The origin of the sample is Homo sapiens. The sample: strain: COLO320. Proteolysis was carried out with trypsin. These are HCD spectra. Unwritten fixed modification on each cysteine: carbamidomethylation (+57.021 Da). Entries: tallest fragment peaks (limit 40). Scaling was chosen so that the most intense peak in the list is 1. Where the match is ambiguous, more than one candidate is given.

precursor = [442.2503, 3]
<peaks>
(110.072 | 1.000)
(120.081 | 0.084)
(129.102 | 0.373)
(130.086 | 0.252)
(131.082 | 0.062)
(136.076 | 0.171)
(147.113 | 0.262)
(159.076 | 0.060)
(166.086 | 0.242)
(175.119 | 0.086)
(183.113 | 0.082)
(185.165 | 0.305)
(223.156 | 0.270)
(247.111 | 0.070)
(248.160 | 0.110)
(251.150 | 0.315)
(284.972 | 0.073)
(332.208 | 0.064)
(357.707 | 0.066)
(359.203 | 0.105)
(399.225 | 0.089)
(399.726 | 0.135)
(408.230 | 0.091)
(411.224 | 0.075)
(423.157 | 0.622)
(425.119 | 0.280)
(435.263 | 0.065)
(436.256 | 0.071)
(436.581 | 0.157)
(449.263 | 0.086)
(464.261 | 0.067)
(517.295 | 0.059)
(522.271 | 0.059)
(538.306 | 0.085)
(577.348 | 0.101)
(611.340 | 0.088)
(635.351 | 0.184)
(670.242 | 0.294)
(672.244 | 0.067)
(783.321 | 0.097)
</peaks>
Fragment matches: y1 +K = 147.113, y2 +T = 248.160, y3 +Y = 411.224, y5 +TV = 611.340, b2 +HL = 251.150, b5 +VGG = 464.261, b6 +L = 577.348, b7(2+) +H = 357.707, b8(2+) +T = 408.230, y1-18 = 129.102, y1-17 = 130.086, b3-18 = 332.208, b8-18(2+) = 399.225, a2 = 223.156, Imm-H = 110.072, Imm-Y = 136.076
Interpretation: HLVGGLHTVYTK (0.99)
Mods: none; Chemical formula: C61H97N17O16; Calculated monoisotopic mass: 1323.7299 Da; Mass error: -0.6 ppm; Share of listed intensity explained: 50%; Neutral mass: 1323.729 Da